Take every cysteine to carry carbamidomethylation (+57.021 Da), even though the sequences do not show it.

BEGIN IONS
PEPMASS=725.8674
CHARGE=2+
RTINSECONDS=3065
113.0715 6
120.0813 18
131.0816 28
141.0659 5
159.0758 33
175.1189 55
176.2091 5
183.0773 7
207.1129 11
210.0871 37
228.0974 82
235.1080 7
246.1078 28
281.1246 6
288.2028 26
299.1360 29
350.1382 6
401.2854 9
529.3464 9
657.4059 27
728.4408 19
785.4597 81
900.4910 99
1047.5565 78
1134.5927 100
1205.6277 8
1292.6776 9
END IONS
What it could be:
- ASSASFDGAQQILR (99%)
Formula: C61H99N19O22
Share of listed intensity explained: 91%
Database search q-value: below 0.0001
Measured neutral mass: 1449.720 Da
Order not shown by the fragments: A1-S2
Fragment ions: 1134.5927 [y10], 900.4910 [y8], 228.0974 [b3-H2O], 785.4597 [y7], 1047.5565 [y9], 175.1189 [y1], 159.0758 [b2], 299.1360 [b4-H2O], 131.0816 [a2], 246.1078 [b3], 657.4059 [y5], 288.2028 [y2], 728.4408 [y6], 120.0813 [Imm-F], 207.1129 [SF-CO internal], 529.3464 [y4], 401.2854 [y3], 1205.6277 [y11], 235.1080 [SF internal], 141.0659 [b2-H2O]

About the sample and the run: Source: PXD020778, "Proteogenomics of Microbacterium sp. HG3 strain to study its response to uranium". Taxon: Microbacterium sp. Recorded for this sample: strain: HG3. Proteolysis was carried out with trypsin. Spectrometer: Q Exactive HF.